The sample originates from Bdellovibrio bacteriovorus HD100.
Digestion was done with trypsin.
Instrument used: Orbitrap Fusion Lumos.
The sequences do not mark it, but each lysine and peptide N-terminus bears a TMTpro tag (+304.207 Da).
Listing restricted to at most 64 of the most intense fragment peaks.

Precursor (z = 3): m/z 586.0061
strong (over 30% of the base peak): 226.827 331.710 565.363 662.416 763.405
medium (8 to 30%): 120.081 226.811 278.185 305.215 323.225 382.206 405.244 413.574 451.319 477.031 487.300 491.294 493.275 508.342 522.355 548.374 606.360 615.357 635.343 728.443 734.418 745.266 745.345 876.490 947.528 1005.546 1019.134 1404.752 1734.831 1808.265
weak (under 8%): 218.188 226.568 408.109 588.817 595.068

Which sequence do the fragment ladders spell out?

Taking the precursor at m/z 586.0061 with its charge of 3+, we get a neutral mass of 1754.996 Da.

Reading the y ions from the C-terminus, with water plus a proton (19.018) as the start:
y1 451.319: +432.301 = K(+304.21)
y2 508.342: +57.023 = G
y3 565.363: +57.021 = G
y4 662.416: +97.053 = P
Step from the final y ion to the whole peptide (MH+): 1093.59 = a stretch of undetermined residues

b ladder, starting at 1.007 for a proton, read from the N-terminus:
b1 491.294: +490.287 = W with the terminal +304.21
b3 635.343: +144.049 = tentatively G + S, order unknown
b4 763.405: +128.062 = Q
b5 876.490: +113.085 = L/I
b6 947.528: +71.038 = A

The complement of y 662.416 lies 147.07 from b 947.528: F

These steps get as far as W[gap 144.049]QLAFPGGK, leaving the gaps open. Read L as L or I.

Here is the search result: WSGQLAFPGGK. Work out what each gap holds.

- SG: calculated 144.053, observed 144.049
Calculated mass 1754.996 Da; observed 1754.996 Da.

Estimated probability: 99%
Peak labels: 120.081 = imm F; 305.215 = cleaved tag; 331.710 = y4^2; 405.244 = y5^2; 451.319 = y1; 491.294 = b1; 508.342 = y2; 565.363 = y3; 635.343 = b3; 662.416 = y4; 763.405 = b4; 876.490 = b5; 947.528 = b6